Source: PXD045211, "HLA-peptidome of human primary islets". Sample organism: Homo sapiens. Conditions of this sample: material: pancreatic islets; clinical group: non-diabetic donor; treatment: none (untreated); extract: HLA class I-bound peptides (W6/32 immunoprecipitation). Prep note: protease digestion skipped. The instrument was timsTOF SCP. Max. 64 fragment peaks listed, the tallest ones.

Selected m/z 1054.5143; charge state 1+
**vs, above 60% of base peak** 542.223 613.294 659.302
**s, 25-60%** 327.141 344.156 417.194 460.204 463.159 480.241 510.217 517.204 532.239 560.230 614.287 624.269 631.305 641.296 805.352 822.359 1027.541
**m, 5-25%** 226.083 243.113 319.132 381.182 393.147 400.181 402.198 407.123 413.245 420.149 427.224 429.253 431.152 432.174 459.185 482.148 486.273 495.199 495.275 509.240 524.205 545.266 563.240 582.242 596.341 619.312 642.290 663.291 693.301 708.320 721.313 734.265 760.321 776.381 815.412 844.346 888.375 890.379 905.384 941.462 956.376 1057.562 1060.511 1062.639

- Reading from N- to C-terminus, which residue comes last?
  Leucine or isoleucine (L/I).

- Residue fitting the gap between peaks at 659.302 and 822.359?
  A gap of 163.057 fits tyrosine (Y), residue mass 163.063.

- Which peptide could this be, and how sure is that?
  NQTDTVYTI (almost certain, 99%)

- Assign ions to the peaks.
  - 243.113: b2
- 344.156: b3
- 417.194: internal-TDTV
- 459.185: b4
- 495.275: y4
- 532.239: a5
- 542.223: b5-H2O
- 560.230: b5
- 596.341: y5
- 631.305: a6
- 641.296: b6-H2O
- 642.290: b6-NH3
- 659.302: b6
- 805.352: b7-NH3
- 822.359: b7
- 905.384: b8-H2O

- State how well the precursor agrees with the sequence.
  m/z calculated: 1054.5051. Resulting error: +8.7 ppm.

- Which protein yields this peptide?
  Phospholipid-transporting ATPase VB (ATP10B, O94823), residues 933 to 941.

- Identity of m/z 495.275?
  You are looking at y4 at m/z 495.275, which corresponds to the last 4 residues (VYTI), charge 1+.

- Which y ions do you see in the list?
  y4 and y5.